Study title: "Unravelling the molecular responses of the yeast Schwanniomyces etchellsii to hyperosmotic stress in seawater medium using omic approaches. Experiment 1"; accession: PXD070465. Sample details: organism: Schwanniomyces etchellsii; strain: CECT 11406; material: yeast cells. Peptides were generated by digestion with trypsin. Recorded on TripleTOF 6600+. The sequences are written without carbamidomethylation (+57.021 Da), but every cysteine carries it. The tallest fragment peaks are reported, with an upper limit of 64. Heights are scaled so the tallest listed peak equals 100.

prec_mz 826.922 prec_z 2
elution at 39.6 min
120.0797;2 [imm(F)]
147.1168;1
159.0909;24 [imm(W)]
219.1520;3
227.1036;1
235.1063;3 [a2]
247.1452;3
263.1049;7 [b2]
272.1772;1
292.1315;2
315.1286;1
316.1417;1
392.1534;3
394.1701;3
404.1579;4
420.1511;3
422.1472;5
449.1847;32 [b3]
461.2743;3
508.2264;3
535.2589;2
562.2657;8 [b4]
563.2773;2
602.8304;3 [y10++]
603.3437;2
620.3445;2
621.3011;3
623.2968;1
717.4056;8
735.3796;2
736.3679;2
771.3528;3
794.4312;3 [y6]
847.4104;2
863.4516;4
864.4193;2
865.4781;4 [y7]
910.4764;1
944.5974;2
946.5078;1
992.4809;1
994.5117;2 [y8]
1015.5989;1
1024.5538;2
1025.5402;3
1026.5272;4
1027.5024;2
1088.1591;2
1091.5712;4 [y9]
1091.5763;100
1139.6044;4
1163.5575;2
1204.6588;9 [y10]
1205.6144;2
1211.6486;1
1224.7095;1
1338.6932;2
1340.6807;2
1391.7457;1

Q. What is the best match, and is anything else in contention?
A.
* DFWIPEAYETLIR, 0.99

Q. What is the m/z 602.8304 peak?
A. The ion at m/z 602.8304 is y10++, corresponding to the last 10 residues (IPEAYETLIR), charge 2+.